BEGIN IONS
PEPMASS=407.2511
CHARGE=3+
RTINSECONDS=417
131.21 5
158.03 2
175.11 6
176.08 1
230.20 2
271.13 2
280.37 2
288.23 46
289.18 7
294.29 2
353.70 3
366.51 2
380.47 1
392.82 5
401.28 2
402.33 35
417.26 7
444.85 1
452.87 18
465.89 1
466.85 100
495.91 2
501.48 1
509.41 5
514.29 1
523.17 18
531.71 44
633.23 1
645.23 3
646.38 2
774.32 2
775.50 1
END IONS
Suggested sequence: [TMT6plex]-TSRTRTLR 75% / something unlisted 25%
Measured neutral mass: 1218.731 Da
Ions assigned:
y1-NH3 158.03
y1 175.11
y2-NH3 271.13
y2 288.23
y6-H2O++ 392.82
b6++ 466.85
b7++ 523.17

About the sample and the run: Derived from Homo sapiens. The sample: material: nuclear lysate; extract: streptavidin enrichment of biotin-tagged chromatin proteins. The protein sample was treated with trypsin for digestion. Instrument = LTQ Orbitrap; fragmentation = CID. Low-resolution MS/MS; allow 0.5 m/z on fragment masses.